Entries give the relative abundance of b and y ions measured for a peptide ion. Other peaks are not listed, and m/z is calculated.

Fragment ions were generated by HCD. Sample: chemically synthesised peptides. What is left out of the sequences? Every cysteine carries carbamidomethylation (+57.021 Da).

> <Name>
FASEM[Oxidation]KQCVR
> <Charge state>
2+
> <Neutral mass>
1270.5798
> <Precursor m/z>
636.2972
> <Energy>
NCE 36
1124.519; 30 = y9
1053.482; 260 = y8
966.450; 100 = y7
837.407; 240 = y6
690.372; 800 = y5
562.763; 210 = y9^2+
562.277; 1000 = y4
527.244; 340 = y8^2+
483.728; 70 = y7^2+
434.218; 470 = y3
419.207; 240 = y6^2+
345.689; 90 = y5^2+
306.145; 210 = b3
274.187; 120 = y2
219.113; 580 = b2
175.119; 380 = y1

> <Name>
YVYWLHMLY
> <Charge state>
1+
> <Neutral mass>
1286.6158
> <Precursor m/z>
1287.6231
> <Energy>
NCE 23
1106.549; 1000 = b8
1025.491; 110 = y7
993.465; 830 = b7
862.425; 470 = b6
725.366; 90 = b5
676.349; 140 = y5
612.282; 30 = b4
563.265; 350 = y4

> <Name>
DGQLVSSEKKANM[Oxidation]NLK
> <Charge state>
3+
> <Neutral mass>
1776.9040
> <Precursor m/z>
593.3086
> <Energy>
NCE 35
834.450; 103 = y7
831.946; 34 = y15^2+
739.406; 310 = y13^2+
706.355; 138 = y6
682.864; 552 = y12^2+
635.318; 69 = y5
633.330; 689 = y11^2+
589.814; 172 = y10^2+
572.304; 34 = b11^2+
546.298; 69 = y9^2+
521.275; 34 = y4
513.267; 34 = b5
481.776; 138 = y8^2+
417.729; 34 = y7^2+
414.198; 241 = b4
374.240; 69 = y3
301.114; 1000 = b3
260.197; 103 = y2
173.056; 379 = b2
147.113; 448 = y1

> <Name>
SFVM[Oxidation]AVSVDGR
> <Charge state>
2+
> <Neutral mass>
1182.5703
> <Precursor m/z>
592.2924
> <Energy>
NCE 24
949.477; 300 = y9
850.409; 850 = y8
738.349; 100 = b7
703.373; 760 = y7
651.317; 200 = b6
632.336; 700 = y6
552.249; 310 = b5
548.776; 110 = y10^2+
533.268; 900 = y5
481.212; 240 = b4
475.242; 1000 = y9^2+
446.236; 170 = y4
425.708; 250 = y8^2+
347.167; 90 = y3
334.176; 400 = b3
235.108; 690 = b2
232.140; 200 = y2
175.119; 60 = y1